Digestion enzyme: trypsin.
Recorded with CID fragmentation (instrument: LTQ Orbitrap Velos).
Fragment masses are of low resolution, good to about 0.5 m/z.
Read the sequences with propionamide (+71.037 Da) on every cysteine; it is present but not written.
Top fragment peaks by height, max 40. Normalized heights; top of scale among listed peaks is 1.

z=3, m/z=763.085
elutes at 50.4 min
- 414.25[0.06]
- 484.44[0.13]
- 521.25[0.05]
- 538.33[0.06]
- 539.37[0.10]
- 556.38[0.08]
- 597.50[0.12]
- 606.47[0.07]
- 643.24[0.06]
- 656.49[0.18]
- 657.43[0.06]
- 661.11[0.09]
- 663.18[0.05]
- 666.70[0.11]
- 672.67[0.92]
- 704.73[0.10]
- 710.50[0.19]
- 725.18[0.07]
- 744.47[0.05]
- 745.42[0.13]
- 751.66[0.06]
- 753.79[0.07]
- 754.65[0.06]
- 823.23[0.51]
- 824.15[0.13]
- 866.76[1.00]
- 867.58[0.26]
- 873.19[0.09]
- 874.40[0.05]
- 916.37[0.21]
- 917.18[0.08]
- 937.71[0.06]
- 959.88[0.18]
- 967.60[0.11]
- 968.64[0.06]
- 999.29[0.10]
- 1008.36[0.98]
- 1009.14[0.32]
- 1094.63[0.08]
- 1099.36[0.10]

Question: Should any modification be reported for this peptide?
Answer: Modifications to report: none.

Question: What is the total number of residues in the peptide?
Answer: 22 amino acid residues.

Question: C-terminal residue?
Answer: Arginine (R)

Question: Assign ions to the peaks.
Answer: 414.25 (y4), 656.49 (y6 +LE), 967.60 (y9 +PTL), 484.44 (y9++), 597.50 (y11++ +PE), 725.18 (y13++ +RV), 823.23 (y15++ +PV), 866.76 (y16++ +S), 916.37 (y17++ +V), 959.88 (y18++ +S), 1008.36 (y19++ +P), 672.67 (y19+++), 710.50 (y20+++ +N), 556.38 (b6), 643.24 (b7 +S), 1094.63 (b11), 661.11 (b13++ +PE), 873.19 (b17++), 937.71 (b18++ +E), 999.29 (y19-H2O++), 538.33 (b6-H2O), 657.43 (y6 M+1), 968.64 (y9 M+1)

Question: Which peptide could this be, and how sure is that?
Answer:
#1 TGNPSVSPVRVPEPTLLEPAAR (confidence 0.99)

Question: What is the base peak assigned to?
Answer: The signal at m/z 866.76 corresponds to y16++, namely the last 16 residues (SPVRVPEPTLLEPAAR), charge 2+.

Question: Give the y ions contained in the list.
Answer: y4, y6, y9, y11, y13, y15, y16, y17, y18, y19 and y20.

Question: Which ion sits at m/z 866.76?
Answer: Peak m/z 866.76 -> y16++: the last 16 residues (SPVRVPEPTLLEPAAR), charge 2+.

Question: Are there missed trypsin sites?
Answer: The number of missed sites is 1: after R10.